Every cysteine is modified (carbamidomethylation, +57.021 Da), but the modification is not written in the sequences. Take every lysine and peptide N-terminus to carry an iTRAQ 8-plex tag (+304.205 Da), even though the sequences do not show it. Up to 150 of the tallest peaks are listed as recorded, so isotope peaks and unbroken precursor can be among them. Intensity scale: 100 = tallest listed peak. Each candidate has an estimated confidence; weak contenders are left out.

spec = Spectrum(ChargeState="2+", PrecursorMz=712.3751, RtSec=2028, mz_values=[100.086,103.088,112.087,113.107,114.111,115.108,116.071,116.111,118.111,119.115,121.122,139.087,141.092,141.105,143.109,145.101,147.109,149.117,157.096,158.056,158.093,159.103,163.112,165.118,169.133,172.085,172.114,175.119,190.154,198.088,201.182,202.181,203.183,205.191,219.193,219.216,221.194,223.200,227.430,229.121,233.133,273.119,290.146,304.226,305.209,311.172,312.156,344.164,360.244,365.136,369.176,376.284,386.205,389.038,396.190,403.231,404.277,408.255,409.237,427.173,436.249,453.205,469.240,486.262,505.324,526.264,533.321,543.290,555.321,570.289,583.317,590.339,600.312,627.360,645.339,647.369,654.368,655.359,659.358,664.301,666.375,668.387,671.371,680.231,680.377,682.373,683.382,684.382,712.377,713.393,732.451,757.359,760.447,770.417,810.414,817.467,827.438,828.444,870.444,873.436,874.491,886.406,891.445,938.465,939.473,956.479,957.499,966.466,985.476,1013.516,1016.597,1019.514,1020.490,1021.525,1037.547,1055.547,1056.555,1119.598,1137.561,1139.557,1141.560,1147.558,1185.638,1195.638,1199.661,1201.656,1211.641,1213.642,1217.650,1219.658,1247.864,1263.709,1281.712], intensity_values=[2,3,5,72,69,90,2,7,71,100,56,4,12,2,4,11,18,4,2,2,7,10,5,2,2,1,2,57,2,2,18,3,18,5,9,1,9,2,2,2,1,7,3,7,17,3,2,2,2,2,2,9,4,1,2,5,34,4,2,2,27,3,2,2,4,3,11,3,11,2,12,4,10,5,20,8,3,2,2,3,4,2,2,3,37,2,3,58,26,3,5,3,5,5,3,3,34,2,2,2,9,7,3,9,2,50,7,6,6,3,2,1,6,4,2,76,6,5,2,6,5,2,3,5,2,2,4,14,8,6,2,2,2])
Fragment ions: 175.119: y1, 290.146: y2, 403.231: y3, 664.301: y6, 891.445: y9, 1020.490: y10, 404.277: b1, 533.321: b2, 590.339: b3, 647.369: b4, 760.447: b5, 817.467: b6, 874.491: b7, 1021.525: b8, 158.093: y1-NH3, 273.119: y2-NH3, 386.205: y3-NH3, 486.262: y4-CH4SO, 543.290: y5-CH4SO, 713.393: y7-CH4SO, 770.417: y8-CH4SO, 827.438: y9-CH4SO, 873.436: y9-H2O, 956.479: y10-CH4SO, 1185.638: b10-CH4SO, 376.284: a1, 505.324: a2, 732.451: a5, 680.377: p-CH4SO++, 712.377: p++, 112.087: immonium R-NH3, 305.209: whole tag, 113.107: reporter, 114.111: reporter, 115.108: reporter, 116.111: reporter, 118.111: reporter, 119.115: reporter, 121.122: reporter, 828.444: y9-CH4SO M+1
Peptide: VEGGLGGM[Oxidation]LDR (0.99)
Molecular formula: C52[13C]7H102N17[15N]O20S; Calculated mass: 1422.7444 Da; Intensity explained: 60%; Bonds covered: 10 of 10; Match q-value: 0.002; From protein: Hydroxysteroid 17-beta dehydrogenase 1 (HSD17B1, A0A8C2P600); Protein positions: 505-515; Organism: Capra hircus; Residues whose order the peaks leave open: none

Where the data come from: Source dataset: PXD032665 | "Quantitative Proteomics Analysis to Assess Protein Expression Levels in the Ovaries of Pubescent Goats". Source organism: Capra hircus. Conditions of this sample: strain: Anhui white goat; material: ovary; itraq mix: prepubertal and pubertal ovaries. The proteins had been digested by trypsin. Tandem mass spectra were obtained on Q Exactive HF.